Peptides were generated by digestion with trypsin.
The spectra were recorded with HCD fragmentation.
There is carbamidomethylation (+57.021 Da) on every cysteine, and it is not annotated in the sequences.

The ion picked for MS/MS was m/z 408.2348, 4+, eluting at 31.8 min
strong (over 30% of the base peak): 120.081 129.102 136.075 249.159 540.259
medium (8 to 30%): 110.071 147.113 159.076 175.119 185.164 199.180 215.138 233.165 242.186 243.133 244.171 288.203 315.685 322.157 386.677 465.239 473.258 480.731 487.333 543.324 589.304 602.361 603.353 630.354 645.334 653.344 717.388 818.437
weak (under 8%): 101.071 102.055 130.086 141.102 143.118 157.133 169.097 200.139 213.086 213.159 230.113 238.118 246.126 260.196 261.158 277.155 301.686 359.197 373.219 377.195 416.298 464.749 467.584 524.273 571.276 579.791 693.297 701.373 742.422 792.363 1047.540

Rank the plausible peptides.
#1 VLKLETQTDDAKLR (0.99)

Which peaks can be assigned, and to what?
* 175.119 = y1 +R
* 288.203 = y2 +L
* 416.298 = y3 +K
* 487.333 = y4 +A
* 244.171 = y4^2+
* 602.361 = y5 +D
* 301.686 = y5^2+
* 717.388 = y6 +D
* 359.197 = y6^2+
* 818.437 = y7 +T
* 1047.540 = y9 +TQ
* 524.273 = y9^2+
* 645.334 = y11^2+ +LE
* 473.258 = y12^3+ +K
* 213.159 = b2 +VL
* 200.139 = y3-17^2+
* 464.749 = y8-18^2+
* 465.239 = y8-17^2+
* 579.791 = y10-18^2+
* 185.164 = a2
* 101.071 = immonium Q
* 102.055 = immonium E

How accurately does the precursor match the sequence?
m/z calculated: 408.2347. Resulting error: +0.2 ppm.

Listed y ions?
y1, y2, y3, y4, y5, y6, y7, y9, y11 and y12.